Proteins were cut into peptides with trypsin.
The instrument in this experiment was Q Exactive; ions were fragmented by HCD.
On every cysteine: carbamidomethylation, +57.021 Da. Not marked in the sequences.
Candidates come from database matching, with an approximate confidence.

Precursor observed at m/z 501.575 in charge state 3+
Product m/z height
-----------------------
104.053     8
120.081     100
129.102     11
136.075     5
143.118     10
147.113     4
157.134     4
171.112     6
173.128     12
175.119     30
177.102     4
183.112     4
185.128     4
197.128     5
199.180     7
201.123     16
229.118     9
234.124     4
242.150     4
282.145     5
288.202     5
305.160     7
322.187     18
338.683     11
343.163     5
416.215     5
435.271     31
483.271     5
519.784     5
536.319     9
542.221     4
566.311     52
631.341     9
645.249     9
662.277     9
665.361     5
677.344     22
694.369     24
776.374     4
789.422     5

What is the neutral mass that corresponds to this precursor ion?
1501.703 Da, which is the difference m/z − 1.00728 multiplied by 3.

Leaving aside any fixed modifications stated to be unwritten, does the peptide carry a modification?
None to report.

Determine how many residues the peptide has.
Its length is 12 residues.

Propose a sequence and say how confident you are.
- LDNFDGFQMLFR (confident)

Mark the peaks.
m/z 120.081: imm F
m/z 566.311: y4
m/z 435.271: y3
m/z 175.119: y1
m/z 694.369: y5
m/z 677.344: y5-NH3
m/z 322.187: y2
m/z 201.123: a2
m/z 645.249: b6-NH3
m/z 662.277: b6
m/z 229.118: b2
m/z 104.053: imm M
m/z 305.160: y2-NH3
m/z 343.163: b3

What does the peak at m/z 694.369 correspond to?
m/z 694.369 is assigned as y5, that is, the last 5 residues (QMLFR), charge 1+.

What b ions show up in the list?
b2, b3 and b6.

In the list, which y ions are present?
y1, y2, y3, y4 and y5.